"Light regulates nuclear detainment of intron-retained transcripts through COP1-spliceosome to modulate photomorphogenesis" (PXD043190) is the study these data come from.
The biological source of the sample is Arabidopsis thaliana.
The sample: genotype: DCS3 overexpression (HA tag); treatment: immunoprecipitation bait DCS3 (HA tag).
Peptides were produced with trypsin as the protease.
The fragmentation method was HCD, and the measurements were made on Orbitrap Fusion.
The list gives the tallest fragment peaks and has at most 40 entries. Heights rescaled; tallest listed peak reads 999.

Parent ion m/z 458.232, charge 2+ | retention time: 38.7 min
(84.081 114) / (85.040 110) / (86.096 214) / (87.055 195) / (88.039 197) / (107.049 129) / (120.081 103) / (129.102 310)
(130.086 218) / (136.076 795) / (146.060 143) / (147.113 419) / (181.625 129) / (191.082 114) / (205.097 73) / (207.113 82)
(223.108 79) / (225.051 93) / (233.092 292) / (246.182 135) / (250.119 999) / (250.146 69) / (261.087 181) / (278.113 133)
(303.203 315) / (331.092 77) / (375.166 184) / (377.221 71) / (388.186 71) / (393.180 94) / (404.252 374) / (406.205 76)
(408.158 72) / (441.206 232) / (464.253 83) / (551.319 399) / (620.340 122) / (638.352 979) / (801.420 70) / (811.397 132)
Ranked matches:
* NYSFTGVK (high)
Calculated mass: 914.4498 Da
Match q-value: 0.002
Observed mass: 914.449 Da
Fragment assignments: imm. K-NH3 at 84.081, a(1) at 87.055, imm. F at 120.081, y(1)-H2O at 129.102, y(1)-NH3 at 130.086, imm. Y at 136.076, y(1) at 147.113, y(2) at 246.182, a(2) at 250.119, b(2)-NH3 at 261.087, b(2) at 278.113, y(3) at 303.203, int. SFTG at 393.180, y(4) at 404.252, y(5) at 551.319, y(6)-H2O at 620.340, y(6) at 638.352, y(7) at 801.420